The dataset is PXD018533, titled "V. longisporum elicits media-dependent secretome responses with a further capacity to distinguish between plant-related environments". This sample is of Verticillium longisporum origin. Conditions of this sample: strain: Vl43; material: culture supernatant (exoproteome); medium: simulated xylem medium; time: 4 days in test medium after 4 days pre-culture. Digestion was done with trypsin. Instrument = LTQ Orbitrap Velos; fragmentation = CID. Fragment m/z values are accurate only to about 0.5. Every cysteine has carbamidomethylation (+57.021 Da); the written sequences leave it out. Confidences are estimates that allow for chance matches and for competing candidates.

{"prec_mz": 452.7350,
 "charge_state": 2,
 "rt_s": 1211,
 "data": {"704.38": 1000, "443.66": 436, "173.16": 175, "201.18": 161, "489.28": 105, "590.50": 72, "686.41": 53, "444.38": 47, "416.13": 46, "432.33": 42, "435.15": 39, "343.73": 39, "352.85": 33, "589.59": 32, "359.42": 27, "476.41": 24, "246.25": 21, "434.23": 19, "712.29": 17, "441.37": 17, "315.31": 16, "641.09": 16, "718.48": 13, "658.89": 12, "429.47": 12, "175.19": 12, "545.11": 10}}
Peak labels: {"y1 +R": 175.19, "y2 +A": 246.25, "y3 +W": 432.33, "y4 +G": 489.28, "y5 +T": 590.50, "y6 +N": 704.38, "y6^2": 352.85, "b2 +TV": 201.18, "b4 +NT": 416.13, "y6-18": 686.41, "y6-18^2": 343.73, "a2": 173.16, "p-18^2": 443.66}
Sequence: TVNTGWAR (confidence 0.99)
Calculated mass: 903.4563 Da
Precursor mass error: -0.9 ppm
Share of listed intensity explained: 88%
Observed mass: 903.455 Da
Order not fixed by the main ion series: T1-V2